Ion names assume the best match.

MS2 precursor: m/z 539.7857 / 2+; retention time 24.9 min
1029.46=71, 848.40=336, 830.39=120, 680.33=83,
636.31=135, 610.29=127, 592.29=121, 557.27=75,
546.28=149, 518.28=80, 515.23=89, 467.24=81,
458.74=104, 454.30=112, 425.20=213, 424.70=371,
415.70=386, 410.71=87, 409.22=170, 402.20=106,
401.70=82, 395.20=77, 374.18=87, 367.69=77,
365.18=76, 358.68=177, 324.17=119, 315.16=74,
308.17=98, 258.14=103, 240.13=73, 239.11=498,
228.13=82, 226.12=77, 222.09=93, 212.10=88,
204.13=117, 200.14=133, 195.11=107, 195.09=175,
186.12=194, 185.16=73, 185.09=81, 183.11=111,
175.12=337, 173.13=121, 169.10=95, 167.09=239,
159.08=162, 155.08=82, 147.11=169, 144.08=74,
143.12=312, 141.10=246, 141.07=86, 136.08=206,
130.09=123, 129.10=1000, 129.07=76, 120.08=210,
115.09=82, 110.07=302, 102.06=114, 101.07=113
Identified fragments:
239.11,b2 +TH
409.22,b4 +GI
546.28,b5 +H
324.17,b6²⁺ +T
367.69,b7²⁺ +S
848.40,b8 +N
424.70,b8²⁺
315.16,b6-H2O²⁺
358.68,b7-H2O²⁺
830.39,b8-H2O
415.70,b8-H2O²⁺
518.28,a5
308.17,internal HGI
110.07,H immonium
Call: THGIHTSNIV
Match confidence: 0.98
Modified residues: none
Mass error: +0.1 ppm
Intensity explained: 29%
From protein: Uterocalin (Q28388)
Protein positions: 158-167
Termini: one end was not made by the enzyme

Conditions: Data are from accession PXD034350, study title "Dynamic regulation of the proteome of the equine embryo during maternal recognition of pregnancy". The origin of the sample is Equus caballus. Peptides were generated by digestion with trypsin. Fragment spectra were generated by HCD and measured on Q Exactive HF.